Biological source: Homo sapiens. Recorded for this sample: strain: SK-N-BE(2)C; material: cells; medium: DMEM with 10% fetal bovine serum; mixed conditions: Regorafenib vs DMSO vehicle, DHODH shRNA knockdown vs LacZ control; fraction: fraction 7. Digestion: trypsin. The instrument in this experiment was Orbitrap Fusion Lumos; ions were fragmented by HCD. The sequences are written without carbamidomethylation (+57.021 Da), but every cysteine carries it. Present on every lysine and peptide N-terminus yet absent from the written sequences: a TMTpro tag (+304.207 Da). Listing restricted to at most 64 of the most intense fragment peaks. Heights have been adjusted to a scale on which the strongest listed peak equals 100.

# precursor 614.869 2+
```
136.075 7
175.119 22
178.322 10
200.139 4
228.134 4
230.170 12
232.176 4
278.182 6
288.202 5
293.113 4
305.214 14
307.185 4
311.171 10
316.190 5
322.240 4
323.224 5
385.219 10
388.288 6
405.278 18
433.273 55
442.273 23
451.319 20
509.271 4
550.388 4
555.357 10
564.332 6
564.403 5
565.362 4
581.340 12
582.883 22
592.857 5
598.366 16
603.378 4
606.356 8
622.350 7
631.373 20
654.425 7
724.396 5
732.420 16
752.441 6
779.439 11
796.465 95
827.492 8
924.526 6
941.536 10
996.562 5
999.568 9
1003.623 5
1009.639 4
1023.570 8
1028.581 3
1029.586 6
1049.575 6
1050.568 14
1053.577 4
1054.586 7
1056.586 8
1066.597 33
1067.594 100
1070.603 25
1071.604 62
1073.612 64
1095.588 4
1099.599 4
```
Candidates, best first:
#1 QPTPVNIR (98%)
PTMs: only the fixed ones; Elemental formula: C48[13C]7H94N14[15N]2O15; Calculated monoisotopic mass: 1227.7260 Da; Share of listed intensity explained: 35%; Backbone bonds with an ion: 5 of 7; Protein: Chromatin target of PRMT1 protein (CHTOP, Q9Y3Y2); Residues: 31-38
Fragment matches:
175.12  y1
288.20  y2
305.21  tag ion
311.17  int(PVN)
385.22  y3-17
405.28  a1
433.27  b1
509.27  int(PTPVN)
581.34  y5-17
598.37  y5
603.38  a3
606.36  p-17(2+)
631.37  b3
779.44  y7-17
796.47  y7
827.49  b5
941.54  b6